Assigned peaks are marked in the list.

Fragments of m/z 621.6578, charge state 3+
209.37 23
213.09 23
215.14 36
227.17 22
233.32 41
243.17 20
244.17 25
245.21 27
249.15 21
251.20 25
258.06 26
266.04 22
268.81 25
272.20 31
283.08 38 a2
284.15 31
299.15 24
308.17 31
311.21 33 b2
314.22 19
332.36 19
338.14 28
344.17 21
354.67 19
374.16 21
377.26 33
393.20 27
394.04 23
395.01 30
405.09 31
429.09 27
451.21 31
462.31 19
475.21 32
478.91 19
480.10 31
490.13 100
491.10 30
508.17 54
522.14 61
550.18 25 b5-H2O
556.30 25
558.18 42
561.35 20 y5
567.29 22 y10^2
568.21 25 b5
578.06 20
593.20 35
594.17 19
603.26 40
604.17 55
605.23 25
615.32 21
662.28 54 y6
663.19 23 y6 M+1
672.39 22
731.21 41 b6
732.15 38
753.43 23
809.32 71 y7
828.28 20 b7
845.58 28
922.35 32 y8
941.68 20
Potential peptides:
1) YFAADYPLLFTEITAK (prob. 99%)
Mods: none
Elemental formula: C91H131N17O25
Theoretical neutral mass: 1861.9502 Da
Mass error: +0.7 ppm
Matched intensity: 21%
Bonds covered: 8 of 15
Protein: Putative ABC transporter ATP-binding protein AlbC (albC, P71009)
Taxon: Bacillus subtilis
Precursor neutral mass: 1861.952 Da

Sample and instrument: Taxon: Bacillus subtilis subsp. subtilis NCIB 3610 = ATCC 6051 = DSM 10. Sample conditions: strain: NCIB 3610; material: pellicle biofilm cells; time: 32 h. Peptides were generated by digestion with trypsin. The technique used to fragment the peptides was HCD. MS2 resolution: low (0.5 m/z tolerance).